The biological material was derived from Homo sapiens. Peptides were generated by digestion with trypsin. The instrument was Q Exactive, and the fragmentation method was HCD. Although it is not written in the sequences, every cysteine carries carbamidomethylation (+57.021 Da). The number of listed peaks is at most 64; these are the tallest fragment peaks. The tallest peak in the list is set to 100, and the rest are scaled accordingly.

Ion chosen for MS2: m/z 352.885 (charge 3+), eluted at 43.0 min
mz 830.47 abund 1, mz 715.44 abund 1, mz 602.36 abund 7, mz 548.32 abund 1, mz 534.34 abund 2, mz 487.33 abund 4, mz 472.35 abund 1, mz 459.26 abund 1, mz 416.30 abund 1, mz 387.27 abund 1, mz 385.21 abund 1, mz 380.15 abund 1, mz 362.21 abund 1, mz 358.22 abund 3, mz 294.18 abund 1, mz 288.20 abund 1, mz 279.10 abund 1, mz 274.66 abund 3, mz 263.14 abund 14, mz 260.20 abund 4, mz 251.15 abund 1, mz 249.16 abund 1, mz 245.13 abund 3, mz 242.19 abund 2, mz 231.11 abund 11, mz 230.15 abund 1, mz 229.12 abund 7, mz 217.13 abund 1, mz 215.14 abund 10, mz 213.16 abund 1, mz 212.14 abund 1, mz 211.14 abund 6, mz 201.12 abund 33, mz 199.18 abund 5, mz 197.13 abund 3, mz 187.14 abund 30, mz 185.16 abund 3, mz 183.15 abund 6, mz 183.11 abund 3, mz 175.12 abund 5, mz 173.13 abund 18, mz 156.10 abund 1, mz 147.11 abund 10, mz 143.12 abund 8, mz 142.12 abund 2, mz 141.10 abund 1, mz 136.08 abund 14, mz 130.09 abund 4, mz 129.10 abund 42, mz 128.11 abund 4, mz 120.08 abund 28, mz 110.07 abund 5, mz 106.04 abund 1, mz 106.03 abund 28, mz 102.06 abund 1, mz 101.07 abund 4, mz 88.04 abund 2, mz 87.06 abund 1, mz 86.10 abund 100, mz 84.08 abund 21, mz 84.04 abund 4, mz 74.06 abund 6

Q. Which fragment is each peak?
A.
147.11,y1 +K
74.06,y1++
416.30,y3 +LR
487.33,y4 +A
602.36,y5 +D
715.44,y6 +L
830.47,y7 +D
129.10,y1-H2O
130.09,y1-NH3
199.18,a2
84.08,imm(K-NH3)
86.10,imm(L/I)
88.04,imm(D)

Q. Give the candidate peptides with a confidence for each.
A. {"LLDLDALRK": "98%"}

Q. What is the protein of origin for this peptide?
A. CAP-Gly domain-containing linker protein 1 (CLIP1, P30622), residues 773 to 781.